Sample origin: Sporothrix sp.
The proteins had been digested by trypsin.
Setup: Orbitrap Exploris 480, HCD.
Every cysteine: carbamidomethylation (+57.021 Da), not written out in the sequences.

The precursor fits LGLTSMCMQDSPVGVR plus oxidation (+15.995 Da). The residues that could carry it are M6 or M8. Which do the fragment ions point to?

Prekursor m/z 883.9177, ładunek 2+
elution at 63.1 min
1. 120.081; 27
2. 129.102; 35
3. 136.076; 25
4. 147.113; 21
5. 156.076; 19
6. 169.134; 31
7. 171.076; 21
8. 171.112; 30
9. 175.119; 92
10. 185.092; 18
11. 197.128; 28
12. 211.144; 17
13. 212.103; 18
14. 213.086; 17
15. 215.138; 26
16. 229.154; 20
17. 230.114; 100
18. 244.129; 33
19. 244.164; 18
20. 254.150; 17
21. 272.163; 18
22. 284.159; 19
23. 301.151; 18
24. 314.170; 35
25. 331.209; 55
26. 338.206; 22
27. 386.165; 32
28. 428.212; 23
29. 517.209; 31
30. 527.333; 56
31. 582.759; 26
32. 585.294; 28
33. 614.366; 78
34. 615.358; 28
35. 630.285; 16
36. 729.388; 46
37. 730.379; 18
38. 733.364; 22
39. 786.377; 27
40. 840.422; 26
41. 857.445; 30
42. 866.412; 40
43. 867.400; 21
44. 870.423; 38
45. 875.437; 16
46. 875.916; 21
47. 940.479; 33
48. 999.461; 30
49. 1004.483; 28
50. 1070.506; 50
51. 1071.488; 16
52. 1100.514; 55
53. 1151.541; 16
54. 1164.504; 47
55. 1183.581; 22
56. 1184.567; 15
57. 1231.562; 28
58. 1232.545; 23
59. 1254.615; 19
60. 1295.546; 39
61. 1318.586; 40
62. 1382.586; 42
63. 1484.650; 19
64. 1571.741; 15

The modification lies on M8, hence LGLTSMCM(ox)QDSPVGVR. What is seen for y10(2+) at 582.759, y9 at 1004.483 and y10 at 1164.504 fits M8 and does not fit M6.

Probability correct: 98%
Explained peaks:
171.11: b2
175.12: y1
254.15: internal PVG
272.16: internal GLT
284.16: internal SPV
331.21: y3
527.33: y5
582.76: y10(2+)
614.37: y6
729.39: y7
840.42: y8-NH3
857.45: y8
940.48: y9-CH4SO
1004.48: y9
1100.51: y10-CH4SO
1164.50: y10
1231.56: y11-CH4SO
1295.55: y11
1318.59: y12-CH4SO
1382.59: y12